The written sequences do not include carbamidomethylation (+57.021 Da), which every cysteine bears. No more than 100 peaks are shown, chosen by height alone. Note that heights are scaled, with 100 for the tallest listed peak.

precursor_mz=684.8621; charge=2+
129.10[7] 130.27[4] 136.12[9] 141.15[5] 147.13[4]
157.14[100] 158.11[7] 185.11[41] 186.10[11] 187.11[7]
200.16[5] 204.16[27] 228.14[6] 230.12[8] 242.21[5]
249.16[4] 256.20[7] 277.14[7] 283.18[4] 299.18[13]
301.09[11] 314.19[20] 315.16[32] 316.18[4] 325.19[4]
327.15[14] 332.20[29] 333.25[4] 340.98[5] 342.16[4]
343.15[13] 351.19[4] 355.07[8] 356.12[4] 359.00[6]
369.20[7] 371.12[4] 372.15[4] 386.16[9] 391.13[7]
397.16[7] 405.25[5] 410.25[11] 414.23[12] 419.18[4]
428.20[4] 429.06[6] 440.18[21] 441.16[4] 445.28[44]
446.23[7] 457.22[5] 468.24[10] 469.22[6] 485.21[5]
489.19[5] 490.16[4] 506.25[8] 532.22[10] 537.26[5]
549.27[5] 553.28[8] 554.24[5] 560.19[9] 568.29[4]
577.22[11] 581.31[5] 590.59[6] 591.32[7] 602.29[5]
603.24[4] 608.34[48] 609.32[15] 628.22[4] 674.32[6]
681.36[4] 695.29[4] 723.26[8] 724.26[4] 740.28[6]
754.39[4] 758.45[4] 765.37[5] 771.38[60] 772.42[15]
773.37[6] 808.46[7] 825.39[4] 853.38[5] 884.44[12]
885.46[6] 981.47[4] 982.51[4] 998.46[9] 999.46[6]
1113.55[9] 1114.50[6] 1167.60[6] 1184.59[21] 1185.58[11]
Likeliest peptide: AIADNLYYLQGK
Chance of being right: 99%
Alternative assignments: none in contention
PTMs: none; Precursor error: +0.8 ppm; Matched intensity: 61%; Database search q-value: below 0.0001; Organism: Trichodesmium erythraeum; Stretches of unproven order: A1-I2
Marked peaks: 129.10 y1-H2O; 136.12 Imm-Y; 147.13 y1; 157.14 a2; 185.11 b2; 204.16 y2; 228.14 a3; 256.20 b3; 314.19 y3-H2O; 315.16 y3-NH3; 332.20 y3; 343.15 a4; 371.12 b4; 386.16 y6²⁺; 428.20 y4-NH3; 445.28 y4; 446.23 y4 isotope; 457.22 a5; 468.24 b5-NH3; 485.21 b5; 581.31 b6-NH3; 591.32 y5-NH3; 608.34 y5; 609.32 y5 isotope; 754.39 y6-NH3; 771.38 y6; 772.42 y6 isotope; 884.44 y7; 885.46 y7 isotope; 981.47 y8-NH3; 998.46 y8; 999.46 y8 isotope; 1113.55 y9; 1114.50 y9 isotope; 1167.60 y10-NH3; 1184.59 y10; 1185.58 y10 isotope

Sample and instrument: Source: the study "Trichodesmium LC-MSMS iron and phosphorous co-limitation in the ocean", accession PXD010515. Organism: Trichodesmium erythraeum IMS101. Sample details: strain: IMS101. Peptides were produced with trypsin as the protease. The mass spectrometer was Orbitrap Fusion. Fragment masses are of low resolution, good to about 0.5 m/z.